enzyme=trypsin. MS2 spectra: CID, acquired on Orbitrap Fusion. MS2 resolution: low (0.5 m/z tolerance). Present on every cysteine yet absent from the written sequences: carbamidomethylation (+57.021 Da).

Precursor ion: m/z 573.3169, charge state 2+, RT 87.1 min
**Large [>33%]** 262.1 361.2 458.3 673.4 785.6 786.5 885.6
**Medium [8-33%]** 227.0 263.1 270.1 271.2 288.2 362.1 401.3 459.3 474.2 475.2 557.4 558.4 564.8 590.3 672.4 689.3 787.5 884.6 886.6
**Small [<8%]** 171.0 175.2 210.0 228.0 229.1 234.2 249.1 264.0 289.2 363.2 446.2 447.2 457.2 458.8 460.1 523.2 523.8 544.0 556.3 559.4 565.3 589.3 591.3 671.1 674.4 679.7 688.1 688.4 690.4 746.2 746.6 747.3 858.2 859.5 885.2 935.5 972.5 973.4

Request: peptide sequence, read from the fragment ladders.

Neutral precursor mass: 1144.619 Da, from m/z 573.3169 at charge 2+.

y ions read from the C-terminal end; the starting point is water plus a proton (19.018):
y1 175.2: +156.2 = R
y2 288.2: +113.0 = L/I
y3 401.3: +113.1 = L/I
y4 458.3: +57.0 = G
y5 557.4: +99.1 = V
y6 672.4: +115.0 = D
y7 785.6: +113.2 = L/I
y8 884.6: +99.0 = V
MH+ minus the last y ion: 261.0 = a gap that could be C(+57.02) + T, or F + N, or M(+15.99) + N

We read the b series from the N-terminus, starting from a proton (1.007):
b2 262.1: +261.1 = a gap that could be C(+57.02) + T, or F + N, or M(+15.99) + N
b3 361.2: +99.1 = V
b4 474.2: +113.0 = L/I
b5 589.3: +115.1 = D
b6 688.4: +99.1 = V

Putting the steps together: [gap 261.1]VLDVGLLR. This is not a full sequence. Each L may be isoleucine.

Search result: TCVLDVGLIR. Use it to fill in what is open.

TC(+57.02) weighs 261.078, for the gap of 261.1.
The whole peptide comes to 1144.627 Da, against 1144.619 measured.

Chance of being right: 99%
Fragment ions:
m/z 262.1: b2
m/z 361.2: b3
m/z 458.3: y4
m/z 785.6: y7
m/z 884.6: y8
m/z 672.4: y6
m/z 270.1: y2-18
m/z 557.4: y5
m/z 474.2: b4
m/z 288.2: y2
m/z 401.3: y3
m/z 589.3: b5
m/z 234.2: a2
m/z 688.4: b6
m/z 175.2: y1
m/z 446.2: a4